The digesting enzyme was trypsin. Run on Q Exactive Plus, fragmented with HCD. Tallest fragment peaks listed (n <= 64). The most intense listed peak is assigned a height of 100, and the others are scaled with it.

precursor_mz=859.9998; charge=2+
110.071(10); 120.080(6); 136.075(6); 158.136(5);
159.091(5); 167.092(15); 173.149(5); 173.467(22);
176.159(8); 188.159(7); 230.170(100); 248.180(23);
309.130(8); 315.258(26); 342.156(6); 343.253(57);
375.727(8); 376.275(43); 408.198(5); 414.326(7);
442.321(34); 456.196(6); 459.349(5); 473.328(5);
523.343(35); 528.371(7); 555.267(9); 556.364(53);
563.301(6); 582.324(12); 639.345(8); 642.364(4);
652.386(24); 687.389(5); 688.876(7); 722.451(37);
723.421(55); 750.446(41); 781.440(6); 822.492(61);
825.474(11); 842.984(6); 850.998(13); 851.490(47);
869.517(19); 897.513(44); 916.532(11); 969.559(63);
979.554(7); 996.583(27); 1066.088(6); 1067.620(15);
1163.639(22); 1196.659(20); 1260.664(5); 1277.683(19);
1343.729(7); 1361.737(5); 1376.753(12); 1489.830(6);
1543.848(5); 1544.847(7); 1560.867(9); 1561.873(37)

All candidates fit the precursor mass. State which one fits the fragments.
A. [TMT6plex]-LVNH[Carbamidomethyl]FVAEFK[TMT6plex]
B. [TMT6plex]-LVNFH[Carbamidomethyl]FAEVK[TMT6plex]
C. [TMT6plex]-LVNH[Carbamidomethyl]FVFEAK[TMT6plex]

Selected: A, [TMT6plex]-LVNH[Carbamidomethyl]FVAEFK[TMT6plex].

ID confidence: strong
Ions assigned: imm(H) at 110.07 | imm(F) at 120.08 | whole tag at 230.17 | NH[Carbamidomethyl] internal at 309.13 | a1 at 315.26 | H[Carbamidomethyl]F internal at 342.16 | b1 at 343.25 | y1 at 376.28 | VNH[Carbamidomethyl] internal at 408.20 | a2 at 414.33 | b2 at 442.32 | NH[Carbamidomethyl]F internal at 456.20 | y2 at 523.34 | a3 at 528.37 | VNH[Carbamidomethyl]F internal at 555.27 | b3 at 556.36 | y7++ at 582.32 | y8++ at 639.35 | y3 at 652.39 | y9++ at 688.88 | a4 at 722.45 | y4 at 723.42 | b4 at 750.45 | y5 at 822.49 | precursor-H2O++ at 851.00 | precursor-NH3++ at 851.49 | a5 at 869.52 | b5 at 897.51 | y6 at 969.56 | b6-NH3 at 979.55 | b6 at 996.58 | b7 at 1067.62 | y7 at 1163.64 | b8 at 1196.66 | y8-NH3 at 1260.66 | y8 at 1277.68 | b9 at 1343.73 | y9 at 1376.75